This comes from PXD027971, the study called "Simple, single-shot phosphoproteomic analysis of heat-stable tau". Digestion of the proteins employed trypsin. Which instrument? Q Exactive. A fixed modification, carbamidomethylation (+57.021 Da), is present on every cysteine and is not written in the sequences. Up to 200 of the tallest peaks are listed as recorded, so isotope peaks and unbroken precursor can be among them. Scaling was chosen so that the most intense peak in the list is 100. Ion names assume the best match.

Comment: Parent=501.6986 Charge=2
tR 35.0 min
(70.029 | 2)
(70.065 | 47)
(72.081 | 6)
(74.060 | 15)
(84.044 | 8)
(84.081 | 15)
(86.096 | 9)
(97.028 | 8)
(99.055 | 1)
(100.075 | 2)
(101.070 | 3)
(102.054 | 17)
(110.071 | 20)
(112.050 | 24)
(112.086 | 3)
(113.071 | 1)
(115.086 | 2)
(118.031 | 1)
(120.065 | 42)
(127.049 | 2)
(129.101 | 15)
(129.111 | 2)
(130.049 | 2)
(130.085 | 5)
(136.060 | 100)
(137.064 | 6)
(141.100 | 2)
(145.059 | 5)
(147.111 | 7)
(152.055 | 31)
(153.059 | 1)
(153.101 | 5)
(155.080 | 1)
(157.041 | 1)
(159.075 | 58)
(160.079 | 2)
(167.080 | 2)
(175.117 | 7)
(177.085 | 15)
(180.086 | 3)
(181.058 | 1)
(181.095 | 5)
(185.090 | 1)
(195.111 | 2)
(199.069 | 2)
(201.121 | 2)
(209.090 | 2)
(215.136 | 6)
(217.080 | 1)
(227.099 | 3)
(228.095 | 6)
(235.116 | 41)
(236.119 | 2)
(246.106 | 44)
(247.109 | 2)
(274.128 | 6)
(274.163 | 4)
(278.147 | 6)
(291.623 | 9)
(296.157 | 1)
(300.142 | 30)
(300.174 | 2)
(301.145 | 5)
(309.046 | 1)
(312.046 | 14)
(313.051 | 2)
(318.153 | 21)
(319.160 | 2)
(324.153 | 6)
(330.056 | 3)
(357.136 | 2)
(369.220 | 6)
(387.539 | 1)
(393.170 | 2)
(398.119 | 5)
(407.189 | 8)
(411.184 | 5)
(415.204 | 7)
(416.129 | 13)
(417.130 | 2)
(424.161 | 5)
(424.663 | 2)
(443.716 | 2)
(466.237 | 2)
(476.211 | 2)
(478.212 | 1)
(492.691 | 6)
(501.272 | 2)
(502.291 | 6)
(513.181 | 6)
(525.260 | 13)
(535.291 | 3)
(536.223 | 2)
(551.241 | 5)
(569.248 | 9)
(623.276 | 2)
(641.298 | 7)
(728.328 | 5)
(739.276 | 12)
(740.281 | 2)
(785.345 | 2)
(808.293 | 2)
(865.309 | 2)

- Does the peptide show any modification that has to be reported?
  Yes, this peptide has phosphorylation on T3.

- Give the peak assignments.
  * 120.07 = y1
* 177.09 = y2
* 235.12 = b2
* 416.13 = b3
* 513.18 = b4
* 739.28 = b6
* 102.05 = y1-H2O
* 159.08 = y2-H2O
* 246.11 = y3-H2O
* 569.25 = y6-H2O
* 318.15 = b3-H3PO4
* 398.12 = b3-H2O
* 415.20 = b4-H3PO4
* 641.30 = b6-H3PO4
* 728.33 = b7-H3PO4
* 808.29 = b7-H2O
* 785.35 = b8-H3PO4
* 865.31 = b8-H2O
* 492.69 = precursor-H2O++
* 127.05 = internal SG-H2O
* 145.06 = internal SG
* 195.11 = internal PP
* 199.07 = internal ES-H2O
* 209.09 = internal PE-H2O
* 217.08 = internal ES
* 227.10 = internal PE
* 324.15 = internal PPE
* 411.18 = internal PPES
* 70.07 = imm P
* 74.06 = imm T
* 84.04 = imm E-H2O
* 110.07 = imm H
* 160.08 = y2-H2O 13C
* 236.12 = b2 13C
* 247.11 = y3-H2O 13C
* 417.13 = b3 13C
* 740.28 = b6 13C

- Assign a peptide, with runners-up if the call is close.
  1. HPT[+79.9663]PPESGT [99%]

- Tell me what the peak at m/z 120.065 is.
  The ion observed at m/z 120.065 is y1. It represents the last residue (T), charge 1+.

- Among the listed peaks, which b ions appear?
  b2, b3, b4 and b6.